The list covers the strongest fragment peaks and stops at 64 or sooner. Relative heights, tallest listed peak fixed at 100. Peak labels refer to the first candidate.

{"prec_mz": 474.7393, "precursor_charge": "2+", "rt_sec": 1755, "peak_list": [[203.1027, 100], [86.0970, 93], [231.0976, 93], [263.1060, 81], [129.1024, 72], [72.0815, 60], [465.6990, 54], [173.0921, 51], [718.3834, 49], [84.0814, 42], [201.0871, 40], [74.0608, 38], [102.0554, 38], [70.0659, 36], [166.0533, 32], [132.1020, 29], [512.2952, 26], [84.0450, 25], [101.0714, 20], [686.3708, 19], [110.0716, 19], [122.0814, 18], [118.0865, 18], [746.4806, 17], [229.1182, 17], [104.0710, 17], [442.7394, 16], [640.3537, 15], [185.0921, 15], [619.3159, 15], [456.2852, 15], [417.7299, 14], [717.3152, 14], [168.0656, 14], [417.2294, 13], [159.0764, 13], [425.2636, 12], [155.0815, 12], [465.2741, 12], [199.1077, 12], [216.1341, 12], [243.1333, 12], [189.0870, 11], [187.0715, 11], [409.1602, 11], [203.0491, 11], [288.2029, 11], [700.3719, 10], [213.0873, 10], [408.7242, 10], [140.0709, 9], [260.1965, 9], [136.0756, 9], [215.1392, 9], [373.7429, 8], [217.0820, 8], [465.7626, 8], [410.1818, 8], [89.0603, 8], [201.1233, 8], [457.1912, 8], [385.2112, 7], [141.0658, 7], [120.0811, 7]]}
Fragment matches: {"166.0533": "y1", "263.1060": "y2", "619.3159": "y5", "718.3834": "y6", "231.0976": "b2", "686.3708": "b6", "199.1077": "y2-CH4SO", "700.3719": "y6-H2O", "213.0873": "b2-H2O", "74.0608": "a1", "203.1027": "a2", "442.7394": "prec-CH4SO²⁺", "456.2852": "int(EVKV)", "70.0659": "immonium P", "72.0815": "immonium V", "84.0450": "immonium E-H2O", "84.0814": "immonium K-NH3", "102.0554": "immonium E"}
Assignment: TEVKVEPM(ox) (0.99)
Elemental formula: C40H69N9O15S | Monoisotopic mass: 947.4634 Da | Backbone bonds with an ion: 4 of 7 | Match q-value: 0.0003 | Measured neutral mass: 947.464 Da

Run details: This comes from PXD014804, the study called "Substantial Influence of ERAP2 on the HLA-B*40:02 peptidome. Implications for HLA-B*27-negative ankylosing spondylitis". Origin (species): Homo sapiens. Recorded for this sample: strain: HMy2.C1R transfected with HLA-B*40:02; material: B lymphoblastoid cells; extract: HLA class I-bound peptides (W6/32 immunoaffinity, acid elution). Data were acquired on peptides that had not been treated with a protease. Measured on Q Exactive (HCD).